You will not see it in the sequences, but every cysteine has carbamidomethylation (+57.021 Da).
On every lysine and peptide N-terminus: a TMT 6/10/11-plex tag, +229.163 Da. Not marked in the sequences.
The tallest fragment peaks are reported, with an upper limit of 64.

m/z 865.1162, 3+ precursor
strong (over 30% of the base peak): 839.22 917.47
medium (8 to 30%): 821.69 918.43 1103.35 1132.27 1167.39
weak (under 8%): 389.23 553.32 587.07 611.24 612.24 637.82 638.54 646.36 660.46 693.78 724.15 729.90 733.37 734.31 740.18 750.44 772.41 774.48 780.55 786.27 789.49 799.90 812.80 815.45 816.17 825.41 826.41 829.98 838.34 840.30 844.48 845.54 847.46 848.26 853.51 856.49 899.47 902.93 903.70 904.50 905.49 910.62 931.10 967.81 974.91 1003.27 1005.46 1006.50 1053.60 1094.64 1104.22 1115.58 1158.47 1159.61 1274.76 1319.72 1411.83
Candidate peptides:
1. ITSENPDEGFKPSSGTVQEL (99%)
Calculated mass: 2592.3325 Da
Precursor mass error: -2.2 ppm
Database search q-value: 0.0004
Observed mass: 2592.327 Da
Peptide ends: one end was not made by the enzyme
Order not shown by the fragments: I1-N5, P6-E8, G9-F10, P12-S13, S14-G15, E19-L20
Ions assigned: y7 733.37 | y7 iso1 734.31 | y12++ 740.18 | b5 774.48 | b11-H2O++ 829.98 | b11++ 839.22 | y9-H2O 899.47 | y15++ 910.62 | y9 917.47 | y9 iso1 918.43 | b13++ 931.10 | b15++ 1003.27 | b16++ 1053.60 | b17++ 1103.35 | b18++ 1167.39 | y10 1274.76

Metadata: Sampled organism(s): Rattus norvegicus. Sample conditions: strain: Han Wistar (RjHan:WI); time: 12 weeks on diet; diet: CDAA and CSAA animals mixed in one TMT plex. The proteins underwent trypsin digestion. Instrument and fragmentation method: Orbitrap Fusion Lumos, CID. Low-resolution MS/MS; allow 0.5 m/z on fragment masses.